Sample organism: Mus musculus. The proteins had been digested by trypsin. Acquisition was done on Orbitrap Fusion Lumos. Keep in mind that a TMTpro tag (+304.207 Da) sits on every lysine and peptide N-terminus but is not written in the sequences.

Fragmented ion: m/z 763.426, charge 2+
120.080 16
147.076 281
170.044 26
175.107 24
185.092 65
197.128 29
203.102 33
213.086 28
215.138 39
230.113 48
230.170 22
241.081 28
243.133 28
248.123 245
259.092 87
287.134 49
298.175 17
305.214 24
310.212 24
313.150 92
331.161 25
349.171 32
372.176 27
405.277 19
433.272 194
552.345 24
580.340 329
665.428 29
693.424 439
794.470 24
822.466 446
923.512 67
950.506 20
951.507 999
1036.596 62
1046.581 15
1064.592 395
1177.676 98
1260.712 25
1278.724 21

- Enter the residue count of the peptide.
  10 residues.

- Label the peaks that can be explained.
  F immonium 120.08; y1+ 147.08; internal TT-CO 175.11; internal TT-H2O 185.09; internal LT-H2O 197.13; internal TT 203.10; internal LT 215.14; y2-H2O+ 230.11; internal EE-H2O 241.08; internal LE 243.13; y2+ 248.12; internal EE 259.09; intact tag 305.21; y3-H2O+ 331.16; y3+ 349.17; internal LEE 372.18; a1+ 405.28; b1+ 433.27; a2+ 552.35; b2+ 580.34; a3+ 665.43; b3+ 693.42; a4+ 794.47; b4+ 822.47; a5+ 923.51; b5+ 951.51; a6+ 1036.60; b6-H2O+ 1046.58; b6+ 1064.59; b7+ 1177.68; b8-H2O+ 1260.71; b8+ 1278.72

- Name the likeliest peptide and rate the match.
  * QFLEELLTTQ 0.99

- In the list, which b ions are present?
  b1, b2, b3, b4, b5, b6, b7 and b8.

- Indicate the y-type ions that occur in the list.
  y1, y2 and y3.

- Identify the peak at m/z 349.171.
  The ion at m/z 349.171 is y3+, corresponding to the last 3 residues (TTQ), charge 1+.

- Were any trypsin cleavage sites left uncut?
  None.